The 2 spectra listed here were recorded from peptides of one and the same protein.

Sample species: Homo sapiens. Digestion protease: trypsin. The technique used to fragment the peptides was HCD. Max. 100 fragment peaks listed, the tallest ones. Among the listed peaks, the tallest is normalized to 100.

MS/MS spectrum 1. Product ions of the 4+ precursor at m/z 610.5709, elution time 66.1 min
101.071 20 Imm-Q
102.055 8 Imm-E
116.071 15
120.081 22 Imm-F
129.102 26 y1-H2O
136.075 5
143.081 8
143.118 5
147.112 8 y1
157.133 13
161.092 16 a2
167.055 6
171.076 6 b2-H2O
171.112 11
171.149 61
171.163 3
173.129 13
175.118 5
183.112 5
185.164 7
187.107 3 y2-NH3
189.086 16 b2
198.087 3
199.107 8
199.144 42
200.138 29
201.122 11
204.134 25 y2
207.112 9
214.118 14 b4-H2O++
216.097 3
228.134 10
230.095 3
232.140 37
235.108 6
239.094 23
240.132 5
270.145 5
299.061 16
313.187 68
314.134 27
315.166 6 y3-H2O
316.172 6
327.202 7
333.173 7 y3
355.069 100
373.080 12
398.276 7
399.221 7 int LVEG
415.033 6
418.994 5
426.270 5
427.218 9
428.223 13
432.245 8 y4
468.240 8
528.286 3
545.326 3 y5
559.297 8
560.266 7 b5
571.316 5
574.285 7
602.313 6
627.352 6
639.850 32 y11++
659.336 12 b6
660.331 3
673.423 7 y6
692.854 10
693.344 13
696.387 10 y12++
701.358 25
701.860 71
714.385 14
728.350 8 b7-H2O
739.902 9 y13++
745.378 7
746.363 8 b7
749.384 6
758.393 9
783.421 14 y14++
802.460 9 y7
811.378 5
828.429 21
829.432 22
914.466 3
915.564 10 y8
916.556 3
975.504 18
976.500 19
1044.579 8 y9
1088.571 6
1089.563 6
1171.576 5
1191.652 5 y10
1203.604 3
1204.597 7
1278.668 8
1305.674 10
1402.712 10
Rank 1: STQKDVSQSSISFQ[+0.9840]IEKLVEGK
Estimated confidence: 99%

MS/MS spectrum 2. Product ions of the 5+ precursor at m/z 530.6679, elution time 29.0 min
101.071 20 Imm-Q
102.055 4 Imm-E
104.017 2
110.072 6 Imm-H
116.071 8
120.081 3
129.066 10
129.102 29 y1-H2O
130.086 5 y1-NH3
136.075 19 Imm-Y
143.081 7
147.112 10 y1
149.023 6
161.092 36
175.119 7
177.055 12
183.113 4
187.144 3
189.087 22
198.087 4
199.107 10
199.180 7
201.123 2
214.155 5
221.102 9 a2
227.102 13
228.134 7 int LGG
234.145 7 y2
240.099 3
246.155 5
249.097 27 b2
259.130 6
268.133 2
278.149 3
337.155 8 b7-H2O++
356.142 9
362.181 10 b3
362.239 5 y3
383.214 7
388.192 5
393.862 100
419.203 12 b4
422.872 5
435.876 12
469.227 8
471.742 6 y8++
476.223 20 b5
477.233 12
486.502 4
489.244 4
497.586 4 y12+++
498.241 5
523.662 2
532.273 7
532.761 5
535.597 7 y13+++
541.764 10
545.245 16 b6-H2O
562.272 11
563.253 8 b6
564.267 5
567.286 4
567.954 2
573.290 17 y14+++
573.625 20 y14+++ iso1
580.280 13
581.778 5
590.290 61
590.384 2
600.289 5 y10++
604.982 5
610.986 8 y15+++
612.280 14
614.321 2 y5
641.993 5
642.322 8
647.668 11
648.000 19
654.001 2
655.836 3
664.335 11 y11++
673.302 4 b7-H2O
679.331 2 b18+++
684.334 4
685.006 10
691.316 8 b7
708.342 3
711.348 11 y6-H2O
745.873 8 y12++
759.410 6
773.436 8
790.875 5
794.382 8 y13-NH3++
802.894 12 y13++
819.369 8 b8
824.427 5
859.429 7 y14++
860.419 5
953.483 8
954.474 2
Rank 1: [-17.0265]-QHLGGSQQLLNYKQEGRDHDKSK
Estimated confidence: 99%

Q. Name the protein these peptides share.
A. Semenogelin-2 (SEMG2, Q02383).

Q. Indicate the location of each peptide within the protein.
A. QHLGGSQQLLNYKQEGRDHDKSK (98-120), STQKDVSQSSISFQIEKLVEGK (484-505).

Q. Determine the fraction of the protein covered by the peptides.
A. 45 of 582 residues covered (8%).